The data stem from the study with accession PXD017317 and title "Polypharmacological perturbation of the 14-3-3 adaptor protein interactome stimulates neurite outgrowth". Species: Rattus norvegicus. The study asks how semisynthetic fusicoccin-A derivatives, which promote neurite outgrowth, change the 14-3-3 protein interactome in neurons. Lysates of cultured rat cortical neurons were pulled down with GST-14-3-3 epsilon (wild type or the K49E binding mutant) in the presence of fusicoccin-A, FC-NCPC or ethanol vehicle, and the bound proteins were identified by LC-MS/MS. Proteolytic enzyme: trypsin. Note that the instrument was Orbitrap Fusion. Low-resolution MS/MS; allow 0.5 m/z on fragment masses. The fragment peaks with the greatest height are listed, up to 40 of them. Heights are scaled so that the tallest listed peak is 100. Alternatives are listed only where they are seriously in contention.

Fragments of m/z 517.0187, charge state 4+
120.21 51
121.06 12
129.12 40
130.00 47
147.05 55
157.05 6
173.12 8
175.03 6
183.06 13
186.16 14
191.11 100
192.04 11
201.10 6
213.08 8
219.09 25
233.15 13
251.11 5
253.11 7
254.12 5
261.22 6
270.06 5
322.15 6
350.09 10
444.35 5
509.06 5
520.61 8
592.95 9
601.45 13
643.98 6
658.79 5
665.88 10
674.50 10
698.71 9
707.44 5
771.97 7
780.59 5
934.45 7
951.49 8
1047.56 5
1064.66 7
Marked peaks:
ion	m/z
imm(F)	120.21
y1-H2O	129.12
y1-NH3	130.00
y1	147.05
a2	191.11
b2-H2O	201.10
b2	219.09
y14+++	520.61
y12++	674.50
y14++	780.59
b10-H2O	1064.66
Assignment: AFLSSPDHLNRPINGNGKQ
Certainty: 0.60